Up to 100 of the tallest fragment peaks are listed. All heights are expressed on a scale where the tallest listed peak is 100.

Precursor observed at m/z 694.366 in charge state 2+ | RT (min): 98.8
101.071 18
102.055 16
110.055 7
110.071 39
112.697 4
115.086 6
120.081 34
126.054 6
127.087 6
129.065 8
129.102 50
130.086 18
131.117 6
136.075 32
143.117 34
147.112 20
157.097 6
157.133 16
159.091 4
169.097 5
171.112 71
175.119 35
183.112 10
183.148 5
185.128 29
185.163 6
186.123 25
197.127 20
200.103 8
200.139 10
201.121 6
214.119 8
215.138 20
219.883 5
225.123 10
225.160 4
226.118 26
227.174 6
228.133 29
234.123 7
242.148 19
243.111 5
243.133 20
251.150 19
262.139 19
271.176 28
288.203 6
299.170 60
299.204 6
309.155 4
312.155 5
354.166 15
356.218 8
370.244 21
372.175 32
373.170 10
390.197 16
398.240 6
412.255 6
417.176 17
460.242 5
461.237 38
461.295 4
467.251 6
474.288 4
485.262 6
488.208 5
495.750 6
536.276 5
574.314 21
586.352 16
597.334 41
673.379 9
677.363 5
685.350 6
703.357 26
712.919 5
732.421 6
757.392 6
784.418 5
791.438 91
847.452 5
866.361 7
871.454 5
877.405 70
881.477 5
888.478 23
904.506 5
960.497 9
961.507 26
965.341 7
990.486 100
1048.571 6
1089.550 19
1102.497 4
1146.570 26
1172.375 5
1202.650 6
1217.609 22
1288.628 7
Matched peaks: {"y1 +K": 147.112, "y2 +D": 262.139, "y3 +Q": 390.197, "y4 +A": 461.237, "y5 +L": 574.314, "y6 +E": 703.357, "y7 +C[+71.0371]": 877.405, "y8 +L": 990.486, "y8^2": 495.750, "y9 +V": 1089.550, "y10 +G": 1146.570, "y11 +A": 1217.609, "b2 +VA": 171.112, "b3 +A": 242.148, "b4 +G": 299.170, "b5 +V": 398.240, "y1-18": 129.102, "y1-17": 130.086, "y3-17": 373.170, "y9-18^2": 536.276, "a2": 143.117, "a4": 271.176, "a5": 370.244, "parent-18^2": 685.350, "internal AAG": 200.103, "internal AGV": 228.133, "internal LC[+71.0371]E": 417.176, "immonium Q": 101.071, "immonium E": 102.055}
Peptide call: VAAGVLC[+71.0371]ELAQDK
Posterior probability: 0.90
Share of listed intensity explained: 48%
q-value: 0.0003
Measured neutral mass: 1386.717 Da

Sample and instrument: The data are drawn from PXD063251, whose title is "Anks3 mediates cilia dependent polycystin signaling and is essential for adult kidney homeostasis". Organism: Mus musculus. Anti-Anks3 immunoprecipitation with Protein G magnetic beads; SDS-PAGE, 75 kDa band excised, in-gel reduction, alkylation and trypsin digestion; nanoACQUITY C18 nanoLC, Orbitrap HCD MS/MS, label-free quantitation, triplicate injections. Sample conditions: strain: Pkd1 flox/flox; Pax8rtTA; TetOCre; material: primary kidney cell culture; extract: anti-Anks3 immunoprecipitate, 75 kDa gel band. Enzymatic digestion was performed using trypsin. The peptides were measured on Q Exactive Plus.